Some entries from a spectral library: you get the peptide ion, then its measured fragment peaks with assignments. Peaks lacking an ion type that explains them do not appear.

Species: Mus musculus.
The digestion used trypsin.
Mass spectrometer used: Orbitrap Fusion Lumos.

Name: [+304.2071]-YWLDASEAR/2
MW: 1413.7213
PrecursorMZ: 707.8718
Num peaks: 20
102.055 8 Imm-E
112.088 7 Imm-R-NH3
136.076 33 Imm-Y
158.093 14 y1-NH3
159.093 8 Imm-W
175.120 45 y1
229.131 11 y2-NH3
246.158 55 y2
305.216 13 intact tag
415.200 7 internal-WLD
440.287 13 a1
468.281 24 b1
533.270 100 y5
648.295 10 y6
654.359 23 b2
761.383 8 y7
767.439 8 b3
882.471 20 b4
947.458 17 y8
1240.608 7 b8
Estimated probability: 99%

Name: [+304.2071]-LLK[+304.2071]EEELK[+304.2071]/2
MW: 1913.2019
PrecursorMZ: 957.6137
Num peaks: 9
305.215 98 intact tag
390.303 52 a1
418.302 100 b1
451.324 93 y1
531.385 57 b2
963.688 34 b3
1092.732 36 b4
1350.823 44 b6
1496.905 40 y7
Estimated probability: 99%

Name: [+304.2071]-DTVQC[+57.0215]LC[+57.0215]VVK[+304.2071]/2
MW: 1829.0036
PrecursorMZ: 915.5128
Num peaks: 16
305.217 34 intact tag
420.243 98 b1
451.321 100 y1
521.292 65 b2
550.396 58 y2
592.367 20 a3
620.362 60 b3
649.461 33 y3
748.421 69 b4
809.491 34 y4
880.457 40 a5
908.458 48 b5
1021.536 24 b6
1082.615 15 y6
1181.579 43 b7
1280.633 37 b8
Estimated probability: 99%